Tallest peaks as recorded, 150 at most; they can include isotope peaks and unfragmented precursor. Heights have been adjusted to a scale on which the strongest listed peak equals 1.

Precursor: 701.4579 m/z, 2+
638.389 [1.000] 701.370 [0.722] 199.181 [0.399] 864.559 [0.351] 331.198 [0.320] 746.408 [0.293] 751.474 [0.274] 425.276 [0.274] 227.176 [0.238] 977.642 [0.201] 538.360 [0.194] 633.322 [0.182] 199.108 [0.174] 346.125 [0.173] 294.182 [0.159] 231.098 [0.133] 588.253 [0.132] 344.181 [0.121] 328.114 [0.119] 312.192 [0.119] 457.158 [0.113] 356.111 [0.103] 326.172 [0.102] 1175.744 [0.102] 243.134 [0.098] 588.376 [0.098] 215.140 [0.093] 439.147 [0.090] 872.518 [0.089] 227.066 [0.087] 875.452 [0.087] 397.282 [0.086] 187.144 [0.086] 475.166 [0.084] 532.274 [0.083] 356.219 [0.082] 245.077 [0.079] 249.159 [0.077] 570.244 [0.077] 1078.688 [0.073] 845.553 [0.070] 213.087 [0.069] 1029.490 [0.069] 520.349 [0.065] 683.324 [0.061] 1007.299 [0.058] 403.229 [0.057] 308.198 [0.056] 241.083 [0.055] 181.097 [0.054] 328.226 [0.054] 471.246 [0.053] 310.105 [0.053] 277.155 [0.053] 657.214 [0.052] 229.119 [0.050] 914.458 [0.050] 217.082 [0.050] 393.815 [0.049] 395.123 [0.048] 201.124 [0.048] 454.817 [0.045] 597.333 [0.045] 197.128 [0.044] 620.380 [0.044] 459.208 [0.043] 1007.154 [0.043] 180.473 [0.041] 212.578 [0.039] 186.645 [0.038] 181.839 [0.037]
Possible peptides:
1) LLPTIIIPPIPSK (confidence 99%)
Mods: none; Molecular formula: C69H120N14O16; Calculated monoisotopic mass: 1400.9007 Da; Matched intensity: 51%; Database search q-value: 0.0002; Organism: Saccharomyces cerevisiae; Measured neutral mass: 1400.901 Da; Residues whose order the peaks leave open: P8-I10, P11-K13
Peaks accounted for: internal PT-H2O (181.097); internal TI-CO (187.144); internal TI-H2O (197.128); internal PT (199.108); a2 (199.181); internal TI (215.140); b2 (227.176); internal LPT-H2O (294.182); internal IPP (308.198); internal LPT (312.192); internal TII (328.226); y3 (331.198); a4 (397.282); b4 (425.276); b5-H2O (520.349); b5 (538.360); y11++ (588.376); y6-H2O (620.380); y6 (638.389); y7 (751.474); y8 (864.559); y9 (977.642); y10 (1078.688); y11 (1175.744)

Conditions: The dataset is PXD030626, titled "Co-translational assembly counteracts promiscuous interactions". Source organism: Saccharomyces cerevisiae. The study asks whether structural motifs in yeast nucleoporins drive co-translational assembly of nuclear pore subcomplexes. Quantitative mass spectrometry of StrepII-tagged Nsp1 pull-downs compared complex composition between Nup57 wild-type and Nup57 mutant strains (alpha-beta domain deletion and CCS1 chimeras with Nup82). Recorded for this sample: material: affinity pull-down eluate. Digestion protease: trypsin. MS instrument: Orbitrap Fusion Lumos. The peak lists were processed by MaxQuant, which moves fragments of known charge to their 1+ m/z.